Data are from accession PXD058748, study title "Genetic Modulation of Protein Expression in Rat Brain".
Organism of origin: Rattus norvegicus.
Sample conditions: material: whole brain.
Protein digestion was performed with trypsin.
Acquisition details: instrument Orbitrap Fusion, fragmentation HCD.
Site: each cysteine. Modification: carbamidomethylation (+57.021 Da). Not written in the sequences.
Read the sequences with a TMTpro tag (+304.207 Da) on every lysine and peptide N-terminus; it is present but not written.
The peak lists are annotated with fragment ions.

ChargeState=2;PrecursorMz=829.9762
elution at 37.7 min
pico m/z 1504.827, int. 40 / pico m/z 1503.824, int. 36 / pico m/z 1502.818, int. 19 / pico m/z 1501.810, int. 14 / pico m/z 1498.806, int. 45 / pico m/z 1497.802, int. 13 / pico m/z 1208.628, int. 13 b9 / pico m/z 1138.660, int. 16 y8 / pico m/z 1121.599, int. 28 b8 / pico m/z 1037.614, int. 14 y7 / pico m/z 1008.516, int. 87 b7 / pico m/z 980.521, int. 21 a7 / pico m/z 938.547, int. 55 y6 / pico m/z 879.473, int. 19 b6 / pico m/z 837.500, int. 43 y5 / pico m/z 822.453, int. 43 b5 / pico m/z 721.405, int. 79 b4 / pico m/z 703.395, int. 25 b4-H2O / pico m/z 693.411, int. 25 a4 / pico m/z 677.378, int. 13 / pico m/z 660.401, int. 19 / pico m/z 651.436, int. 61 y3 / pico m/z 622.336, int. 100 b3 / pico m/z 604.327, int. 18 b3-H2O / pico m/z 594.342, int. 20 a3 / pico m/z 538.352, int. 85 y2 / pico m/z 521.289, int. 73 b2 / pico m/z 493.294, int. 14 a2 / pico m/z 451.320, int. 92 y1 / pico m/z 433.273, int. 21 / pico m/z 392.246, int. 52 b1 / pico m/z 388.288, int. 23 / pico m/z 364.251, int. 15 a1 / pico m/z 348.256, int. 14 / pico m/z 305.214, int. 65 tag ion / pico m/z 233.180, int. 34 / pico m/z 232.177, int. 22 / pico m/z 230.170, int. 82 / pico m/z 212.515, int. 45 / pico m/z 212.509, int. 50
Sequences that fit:
  SETVTGELSK | 0.99
Intensity explained: 68%
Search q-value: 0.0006
From protein: Ankyrin repeat and sterile alpha motif domain-containing protein 1B (Anks1b, P0C6S7)
Position in protein: 322-331
Species: Rattus norvegicus
Measured neutral mass: 1657.938 Da
Order not shown by the fragments: none